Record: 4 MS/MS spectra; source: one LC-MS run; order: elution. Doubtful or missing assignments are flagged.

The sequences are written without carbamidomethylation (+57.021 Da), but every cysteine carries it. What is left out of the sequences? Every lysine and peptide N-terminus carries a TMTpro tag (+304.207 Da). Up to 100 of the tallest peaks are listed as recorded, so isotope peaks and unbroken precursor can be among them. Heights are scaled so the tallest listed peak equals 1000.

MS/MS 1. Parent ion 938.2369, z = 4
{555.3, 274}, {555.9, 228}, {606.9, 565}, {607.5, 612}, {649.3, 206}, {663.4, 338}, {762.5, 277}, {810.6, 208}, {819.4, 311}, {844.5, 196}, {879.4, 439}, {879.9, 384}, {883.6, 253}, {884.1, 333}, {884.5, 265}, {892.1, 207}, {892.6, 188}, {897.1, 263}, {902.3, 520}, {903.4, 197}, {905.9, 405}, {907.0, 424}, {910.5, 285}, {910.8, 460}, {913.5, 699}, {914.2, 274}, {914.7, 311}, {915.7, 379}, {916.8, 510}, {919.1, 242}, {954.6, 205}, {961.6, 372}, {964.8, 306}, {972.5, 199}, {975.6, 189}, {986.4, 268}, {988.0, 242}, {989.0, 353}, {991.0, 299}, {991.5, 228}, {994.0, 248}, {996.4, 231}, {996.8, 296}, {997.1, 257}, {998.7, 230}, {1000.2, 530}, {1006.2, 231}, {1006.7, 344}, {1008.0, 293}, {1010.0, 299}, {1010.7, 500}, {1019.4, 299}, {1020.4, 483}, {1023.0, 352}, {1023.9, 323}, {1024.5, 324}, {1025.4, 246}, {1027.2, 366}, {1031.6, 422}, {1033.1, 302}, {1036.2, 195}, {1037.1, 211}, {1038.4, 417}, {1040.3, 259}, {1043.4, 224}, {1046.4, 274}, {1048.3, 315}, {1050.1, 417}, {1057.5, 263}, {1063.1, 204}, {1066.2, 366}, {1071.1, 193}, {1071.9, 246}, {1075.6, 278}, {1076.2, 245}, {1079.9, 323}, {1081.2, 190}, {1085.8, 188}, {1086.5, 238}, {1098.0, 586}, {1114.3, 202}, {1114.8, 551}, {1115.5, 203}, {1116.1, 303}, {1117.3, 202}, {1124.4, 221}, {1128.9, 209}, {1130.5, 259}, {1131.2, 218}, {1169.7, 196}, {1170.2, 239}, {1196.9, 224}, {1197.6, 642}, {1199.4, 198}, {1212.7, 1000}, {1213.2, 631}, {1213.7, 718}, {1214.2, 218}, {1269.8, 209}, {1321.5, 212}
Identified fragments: b(9)²⁺ (606.9); y(2) (607.5); b(10)²⁺ (663.4); b(6) (844.5); b(14)²⁺ (879.4); b(7) (915.7); y(15)²⁺ (997.1); y(6) (1038.4); b(8) (1075.6); b(18)²⁺ (1114.3); y(18)²⁺ (1169.7); b(9) (1212.7); y(19)²⁺ (1213.2); y(20)²⁺ (1269.8)
Proposed peptide: TPGAVNACHISCNALLQDN(deam)IADAVTCAKR (prob. 30%); TPGAVNACHISCN(deam)ALLQDNIADAVTCAKR (prob. 25%); TPGAVNACHISCNALLQ(deam)DNIADAVTCAKR (prob. 20%); TPGAVNACHISCNALLQDNIADAVTCAKR picked at isotope +1 (prob. 15%)
Protein match: Lysozyme C (LYZ, P30201)

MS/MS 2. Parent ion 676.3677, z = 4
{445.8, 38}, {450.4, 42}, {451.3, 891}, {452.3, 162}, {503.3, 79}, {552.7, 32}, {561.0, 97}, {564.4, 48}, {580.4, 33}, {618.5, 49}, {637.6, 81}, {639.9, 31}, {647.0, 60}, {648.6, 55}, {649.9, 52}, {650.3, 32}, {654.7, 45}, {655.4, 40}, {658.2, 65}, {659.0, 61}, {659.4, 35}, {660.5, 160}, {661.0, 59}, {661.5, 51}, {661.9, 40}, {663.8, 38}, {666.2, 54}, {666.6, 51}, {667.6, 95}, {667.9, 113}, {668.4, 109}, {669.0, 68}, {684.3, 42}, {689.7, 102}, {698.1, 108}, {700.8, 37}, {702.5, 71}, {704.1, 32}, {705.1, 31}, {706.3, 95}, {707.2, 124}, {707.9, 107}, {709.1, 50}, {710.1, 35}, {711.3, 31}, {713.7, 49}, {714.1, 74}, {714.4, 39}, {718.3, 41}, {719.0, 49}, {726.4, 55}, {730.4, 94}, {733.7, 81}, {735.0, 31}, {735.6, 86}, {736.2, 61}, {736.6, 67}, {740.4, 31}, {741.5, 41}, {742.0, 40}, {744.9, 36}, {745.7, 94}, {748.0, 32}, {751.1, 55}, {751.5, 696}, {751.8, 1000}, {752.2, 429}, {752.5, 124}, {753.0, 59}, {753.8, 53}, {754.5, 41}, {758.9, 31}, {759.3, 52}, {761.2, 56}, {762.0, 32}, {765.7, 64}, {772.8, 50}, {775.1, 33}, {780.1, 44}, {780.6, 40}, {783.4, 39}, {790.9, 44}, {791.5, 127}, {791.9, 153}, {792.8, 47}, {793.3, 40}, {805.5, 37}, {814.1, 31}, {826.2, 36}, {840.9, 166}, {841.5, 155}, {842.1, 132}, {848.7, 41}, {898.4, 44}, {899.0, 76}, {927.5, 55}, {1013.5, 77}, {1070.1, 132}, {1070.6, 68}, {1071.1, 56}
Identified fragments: y(1) (451.3); y(1) iso1 (452.3); b(7)²⁺ (561.0); y(2) (564.4); y(3)-H2O (660.5); b(9)²⁺ (706.3); b(11)²⁺ (791.5); b(12)²⁺ (840.9); b(17)²⁺ (1070.1)
Proposed peptide: VFFVHEGYQGLVDGGDNIK (prob. 99%)
Mods: only the fixed ones
Share of listed intensity explained: 21%
Protein match: ATP-dependent 6-phosphofructokinase (PFKM, F6WXS8)

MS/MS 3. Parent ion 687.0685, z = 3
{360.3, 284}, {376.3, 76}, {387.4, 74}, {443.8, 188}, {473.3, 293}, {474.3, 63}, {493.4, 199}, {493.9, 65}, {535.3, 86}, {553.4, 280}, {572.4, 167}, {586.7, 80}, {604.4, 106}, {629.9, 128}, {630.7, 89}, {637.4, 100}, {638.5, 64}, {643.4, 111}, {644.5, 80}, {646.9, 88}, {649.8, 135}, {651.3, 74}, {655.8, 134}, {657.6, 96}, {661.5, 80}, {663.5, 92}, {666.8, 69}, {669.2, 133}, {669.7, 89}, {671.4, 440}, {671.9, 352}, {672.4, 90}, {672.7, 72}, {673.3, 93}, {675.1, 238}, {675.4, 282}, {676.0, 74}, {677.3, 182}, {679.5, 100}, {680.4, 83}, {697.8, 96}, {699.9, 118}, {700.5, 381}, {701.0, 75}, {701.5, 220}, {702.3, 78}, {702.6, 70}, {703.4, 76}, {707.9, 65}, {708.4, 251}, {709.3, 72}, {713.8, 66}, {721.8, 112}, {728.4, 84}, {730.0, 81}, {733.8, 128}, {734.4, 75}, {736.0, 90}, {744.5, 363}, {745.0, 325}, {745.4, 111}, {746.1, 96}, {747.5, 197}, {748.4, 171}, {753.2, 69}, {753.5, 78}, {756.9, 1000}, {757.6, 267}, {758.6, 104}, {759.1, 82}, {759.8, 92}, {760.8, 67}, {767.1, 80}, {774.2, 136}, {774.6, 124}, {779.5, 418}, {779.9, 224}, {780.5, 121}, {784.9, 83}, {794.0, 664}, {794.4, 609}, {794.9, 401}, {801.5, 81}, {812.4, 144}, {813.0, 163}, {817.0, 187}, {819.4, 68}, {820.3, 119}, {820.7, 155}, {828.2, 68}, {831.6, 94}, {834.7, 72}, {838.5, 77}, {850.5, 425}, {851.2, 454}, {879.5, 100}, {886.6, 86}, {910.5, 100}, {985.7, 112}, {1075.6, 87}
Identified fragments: y(3) (360.3); y(4) (473.3); y(4) iso1 (474.3); y(5) (572.4); y(6) (643.4); b(11)-H2O²⁺ (671.4); y(14)²⁺ (679.5); y(7) (700.5); b(13)²⁺ (744.5); b(14)²⁺ (794.0); y(8) (801.5); b(15)²⁺ (850.5); b(6) (886.6); b(7) (985.7)
Proposed peptide: GLNIALVN(deam)GTTGAVLGQR (prob. 80%); something else (prob. 20%)

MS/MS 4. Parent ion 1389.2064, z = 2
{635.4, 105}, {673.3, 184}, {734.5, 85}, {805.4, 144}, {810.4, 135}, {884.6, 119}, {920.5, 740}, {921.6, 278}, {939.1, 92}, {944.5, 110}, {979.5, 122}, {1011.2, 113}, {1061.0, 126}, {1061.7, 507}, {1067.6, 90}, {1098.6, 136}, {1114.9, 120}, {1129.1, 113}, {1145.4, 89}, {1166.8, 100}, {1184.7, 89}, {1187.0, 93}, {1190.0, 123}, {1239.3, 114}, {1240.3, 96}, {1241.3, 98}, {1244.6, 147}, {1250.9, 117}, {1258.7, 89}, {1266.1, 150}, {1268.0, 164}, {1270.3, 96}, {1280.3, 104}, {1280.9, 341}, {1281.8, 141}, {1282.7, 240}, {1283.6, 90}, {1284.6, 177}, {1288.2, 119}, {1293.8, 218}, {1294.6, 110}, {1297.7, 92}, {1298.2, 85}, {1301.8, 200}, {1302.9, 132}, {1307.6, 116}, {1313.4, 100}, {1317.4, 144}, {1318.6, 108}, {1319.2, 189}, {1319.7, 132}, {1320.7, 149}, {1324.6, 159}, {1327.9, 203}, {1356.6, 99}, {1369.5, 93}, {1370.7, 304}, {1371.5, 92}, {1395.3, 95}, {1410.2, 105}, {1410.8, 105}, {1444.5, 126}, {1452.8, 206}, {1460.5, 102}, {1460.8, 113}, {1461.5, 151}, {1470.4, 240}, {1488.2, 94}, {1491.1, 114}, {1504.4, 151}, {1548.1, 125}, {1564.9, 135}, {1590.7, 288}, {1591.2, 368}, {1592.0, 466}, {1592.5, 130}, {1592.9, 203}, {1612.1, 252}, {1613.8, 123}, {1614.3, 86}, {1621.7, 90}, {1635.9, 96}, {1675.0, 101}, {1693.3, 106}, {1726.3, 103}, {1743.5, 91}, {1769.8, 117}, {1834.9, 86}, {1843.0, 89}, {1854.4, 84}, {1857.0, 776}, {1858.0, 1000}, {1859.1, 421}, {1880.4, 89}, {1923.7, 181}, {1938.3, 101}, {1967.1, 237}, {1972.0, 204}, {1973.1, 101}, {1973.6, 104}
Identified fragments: b(3) (635.4); b(4) (734.5); b(5) (805.4); y(6) (810.4); b(6) (920.5); b(6) iso1 (921.6); y(9) (1184.7); b(9) (1293.8); b(9) iso1 (1294.6); b(14)-NH3 (1834.9); y(15) (1857.0); y(15) iso1 (1858.0); b(15) (1967.1); y(16) (1972.0); y(16) iso1 (1973.1)
Proposed peptide: GICVADPFEVTVMQDFFIDLR picked at isotope +1 (prob. 75%); something else (prob. 25%)

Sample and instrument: The sample under study is from Macaca mulatta. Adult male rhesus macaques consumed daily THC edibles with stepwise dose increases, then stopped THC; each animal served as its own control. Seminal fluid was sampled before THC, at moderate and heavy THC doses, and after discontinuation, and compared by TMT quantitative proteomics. Seminal fluid proteins digested on S-Trap micro with trypsin, labelled with TMTpro 18-plex in two plexes with pooled references; 2D reversed-phase fractionation (20 fractions), 140-min LC, Orbitrap Fusion SPS-MS3. Proteins were digested with trypsin. The experiment used Orbitrap Fusion as its mass spectrometer. MS2 resolution: low (0.5 m/z tolerance).